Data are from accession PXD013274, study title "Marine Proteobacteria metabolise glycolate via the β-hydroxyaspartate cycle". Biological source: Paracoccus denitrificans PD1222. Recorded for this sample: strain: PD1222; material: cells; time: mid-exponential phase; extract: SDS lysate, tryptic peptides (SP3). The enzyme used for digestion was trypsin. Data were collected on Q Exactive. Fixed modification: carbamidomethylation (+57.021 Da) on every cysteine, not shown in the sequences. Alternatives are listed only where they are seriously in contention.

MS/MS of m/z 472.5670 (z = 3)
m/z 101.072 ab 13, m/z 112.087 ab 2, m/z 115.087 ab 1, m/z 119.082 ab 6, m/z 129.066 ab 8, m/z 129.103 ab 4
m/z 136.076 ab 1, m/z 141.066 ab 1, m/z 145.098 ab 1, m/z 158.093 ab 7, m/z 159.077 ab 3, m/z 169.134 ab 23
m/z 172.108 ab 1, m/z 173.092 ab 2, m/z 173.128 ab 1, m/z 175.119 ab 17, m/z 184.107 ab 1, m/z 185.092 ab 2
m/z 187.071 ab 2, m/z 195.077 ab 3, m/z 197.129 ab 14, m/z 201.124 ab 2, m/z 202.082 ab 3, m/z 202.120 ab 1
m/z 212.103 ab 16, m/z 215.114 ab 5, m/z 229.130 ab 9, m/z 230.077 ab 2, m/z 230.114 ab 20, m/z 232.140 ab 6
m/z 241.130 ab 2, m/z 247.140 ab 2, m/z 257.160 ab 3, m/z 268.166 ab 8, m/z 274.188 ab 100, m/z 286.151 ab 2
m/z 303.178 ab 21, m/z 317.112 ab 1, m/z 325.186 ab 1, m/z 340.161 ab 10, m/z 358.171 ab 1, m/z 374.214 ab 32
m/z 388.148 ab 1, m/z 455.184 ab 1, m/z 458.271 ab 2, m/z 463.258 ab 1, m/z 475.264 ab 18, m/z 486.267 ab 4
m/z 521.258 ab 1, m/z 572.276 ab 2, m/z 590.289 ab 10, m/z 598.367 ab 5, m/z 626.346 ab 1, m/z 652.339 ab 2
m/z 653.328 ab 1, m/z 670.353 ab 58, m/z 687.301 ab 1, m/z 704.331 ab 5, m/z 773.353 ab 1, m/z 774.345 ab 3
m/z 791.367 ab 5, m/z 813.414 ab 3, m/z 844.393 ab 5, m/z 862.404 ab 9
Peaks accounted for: a2 at 101.07; immonium R-NH3 at 112.09; b2 at 129.07; internal-AS-H2O at 141.07; internal-AT-CO at 145.10; y1-NH3 at 158.09; internal-AS at 159.08; internal-PV-CO at 169.13; internal-AT at 173.09; y1 at 175.12; internal-PV at 197.13; internal-SN at 202.08; a3 at 202.12; b3-H2O at 212.10; y2-NH3 at 215.11; y5-H2O^2+ at 229.13; internal-ND at 230.08; b3 at 230.11; y2 at 232.14; internal-PVA at 268.17; y3-NH3 at 286.15; y3 at 303.18; internal-SND at 317.11; internal-QPV at 325.19; b4-H2O at 340.16; b4 at 358.17; y4 at 374.21; internal-ASND at 388.15; y5 at 475.26; y11-NH3^2+ at 521.26; y6-H2O at 572.28; y6 at 590.29; y7-NH3 at 687.30; y7 at 704.33; y8-H2O at 773.35; y8-NH3 at 774.35; y8 at 791.37; y9-H2O at 844.39; y9 at 862.40
Potential peptides:
#1 GATQPVASNDTAAGR - 0.99
Modifications: none; Mass error: -0.6 ppm; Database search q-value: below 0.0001; Precursor neutral mass: 1414.679 Da